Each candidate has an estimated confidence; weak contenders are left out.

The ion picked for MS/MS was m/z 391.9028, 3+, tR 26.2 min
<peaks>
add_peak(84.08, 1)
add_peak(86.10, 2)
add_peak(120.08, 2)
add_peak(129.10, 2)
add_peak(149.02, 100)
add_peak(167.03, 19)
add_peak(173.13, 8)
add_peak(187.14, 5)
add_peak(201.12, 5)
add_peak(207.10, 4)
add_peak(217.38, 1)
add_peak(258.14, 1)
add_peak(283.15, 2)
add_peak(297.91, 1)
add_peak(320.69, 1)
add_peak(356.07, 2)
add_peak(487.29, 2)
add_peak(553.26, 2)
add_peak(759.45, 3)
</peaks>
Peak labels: {"173.13": "a2", "201.12": "b2", "759.45": "y7", "129.10": "y1-H2O", "86.10": "Imm-L/I", "487.29": "y9²⁺", "84.08": "Imm-K-NH3"}
Peptide call: TVTIVVRGSNK
Probability: 60%
Lower-ranked matches: another sequence or form [40%]
Neutral mass: 1172.687 Da

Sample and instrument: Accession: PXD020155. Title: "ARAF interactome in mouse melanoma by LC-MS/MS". Source species: Mus musculus. Conditions of this sample: strain: NRAS-mutated mouse melanoma cells; material: cultured melanoma cells; medium: HAM F-12 with 10% fetal bovine serum; extract: anti-ARAF immunoprecipitation, on-bead tryptic digest. The protease used was trypsin. Note that the data were acquired on Q Exactive HF-X with HCD fragmentation.